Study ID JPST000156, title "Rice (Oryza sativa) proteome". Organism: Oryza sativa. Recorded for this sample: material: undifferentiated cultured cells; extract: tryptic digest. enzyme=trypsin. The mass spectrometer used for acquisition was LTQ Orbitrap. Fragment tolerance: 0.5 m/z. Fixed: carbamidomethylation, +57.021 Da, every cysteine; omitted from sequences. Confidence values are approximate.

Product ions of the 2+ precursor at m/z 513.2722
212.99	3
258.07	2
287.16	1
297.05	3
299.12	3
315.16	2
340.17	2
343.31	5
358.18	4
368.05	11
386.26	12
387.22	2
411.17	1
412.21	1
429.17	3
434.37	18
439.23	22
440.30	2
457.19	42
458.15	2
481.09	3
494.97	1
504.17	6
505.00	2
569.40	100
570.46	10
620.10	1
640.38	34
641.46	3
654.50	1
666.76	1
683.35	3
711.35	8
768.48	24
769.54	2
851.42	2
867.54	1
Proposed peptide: SAVGAAPEPAR (0.99)
Modified residues: none | Formula: C43H72N14O15 | Backbone bonds with an ion: 6 of 10 | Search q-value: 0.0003 | Observed mass: 1024.530 Da | Order not shown by the fragments: S1-A2, P7-E8, P9-R11
Fragment annotation:
mz,ion
569.40,y5
457.19,b6
640.38,y6
768.48,y8
439.23,b6-18
434.37,y9^2+
386.26,b5
368.05,b5-18
570.46,y5 13C
711.35,y7
343.31,y3
358.18,a5
641.46,y6 13C
683.35,b8
297.05,b4-18
769.54,y8 13C
440.30,b6-18 13C
458.15,b6 13C
387.22,b5 13C